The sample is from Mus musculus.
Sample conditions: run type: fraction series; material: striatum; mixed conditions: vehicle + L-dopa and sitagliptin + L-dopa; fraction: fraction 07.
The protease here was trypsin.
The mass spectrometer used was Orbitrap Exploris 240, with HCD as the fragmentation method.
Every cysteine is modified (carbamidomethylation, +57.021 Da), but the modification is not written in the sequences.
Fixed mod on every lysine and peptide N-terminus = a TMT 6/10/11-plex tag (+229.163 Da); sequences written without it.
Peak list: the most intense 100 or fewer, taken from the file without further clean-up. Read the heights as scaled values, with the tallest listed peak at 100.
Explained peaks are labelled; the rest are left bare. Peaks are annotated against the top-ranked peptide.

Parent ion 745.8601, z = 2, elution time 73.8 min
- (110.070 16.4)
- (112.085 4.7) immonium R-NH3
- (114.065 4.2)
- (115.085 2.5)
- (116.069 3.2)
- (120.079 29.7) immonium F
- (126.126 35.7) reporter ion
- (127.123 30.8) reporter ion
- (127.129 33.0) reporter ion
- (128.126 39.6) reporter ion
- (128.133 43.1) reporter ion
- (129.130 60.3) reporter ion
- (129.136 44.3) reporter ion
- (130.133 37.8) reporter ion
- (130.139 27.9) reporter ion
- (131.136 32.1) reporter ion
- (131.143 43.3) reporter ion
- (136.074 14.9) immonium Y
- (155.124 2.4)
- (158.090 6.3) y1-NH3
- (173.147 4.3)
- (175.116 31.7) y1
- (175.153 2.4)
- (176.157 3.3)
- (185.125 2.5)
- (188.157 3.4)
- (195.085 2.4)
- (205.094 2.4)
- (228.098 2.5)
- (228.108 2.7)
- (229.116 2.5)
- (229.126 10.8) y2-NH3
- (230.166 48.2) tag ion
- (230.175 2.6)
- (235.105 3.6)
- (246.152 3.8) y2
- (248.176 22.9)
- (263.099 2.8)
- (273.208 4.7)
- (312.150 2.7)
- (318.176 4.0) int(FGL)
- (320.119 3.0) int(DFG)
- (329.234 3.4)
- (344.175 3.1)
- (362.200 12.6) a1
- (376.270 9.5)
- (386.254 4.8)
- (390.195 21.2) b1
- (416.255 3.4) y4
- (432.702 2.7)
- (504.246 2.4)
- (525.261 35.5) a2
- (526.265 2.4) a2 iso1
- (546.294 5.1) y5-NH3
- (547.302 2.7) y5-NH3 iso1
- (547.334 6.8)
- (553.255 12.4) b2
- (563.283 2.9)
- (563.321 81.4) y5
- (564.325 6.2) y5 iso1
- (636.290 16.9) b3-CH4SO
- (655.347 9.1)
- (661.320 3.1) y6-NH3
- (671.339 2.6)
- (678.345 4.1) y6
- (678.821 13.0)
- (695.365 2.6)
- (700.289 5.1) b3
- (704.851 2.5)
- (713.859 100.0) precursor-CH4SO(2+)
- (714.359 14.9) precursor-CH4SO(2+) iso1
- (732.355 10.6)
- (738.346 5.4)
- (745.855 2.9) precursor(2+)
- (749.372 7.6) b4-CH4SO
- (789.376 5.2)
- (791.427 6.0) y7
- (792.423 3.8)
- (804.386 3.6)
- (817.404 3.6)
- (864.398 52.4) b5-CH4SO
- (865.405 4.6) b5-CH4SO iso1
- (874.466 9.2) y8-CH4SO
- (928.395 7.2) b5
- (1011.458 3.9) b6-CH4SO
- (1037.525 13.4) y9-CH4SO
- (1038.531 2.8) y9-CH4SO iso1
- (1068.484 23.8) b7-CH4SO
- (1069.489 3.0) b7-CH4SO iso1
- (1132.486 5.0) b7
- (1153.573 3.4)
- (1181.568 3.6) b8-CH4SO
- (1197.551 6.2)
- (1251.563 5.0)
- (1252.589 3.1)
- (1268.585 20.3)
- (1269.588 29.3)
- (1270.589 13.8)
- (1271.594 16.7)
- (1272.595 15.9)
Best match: CYM(+15.99)LDFGLAR
Confidence in the match: 99%
Modified residues: oxidation on M3
Chemical formula: C63[13C]4H104N15[15N]O18S2
Monoisotopic mass: 1489.7260 Da
Share of listed intensity explained: 77%
Cleavages seen: 9 of 9
Source protein: Tau-tubulin kinase 1 (Ttbk1, Q6PCN3)
Residues: 172-181
Organism: Mus musculus
Residues the ladder does not order: none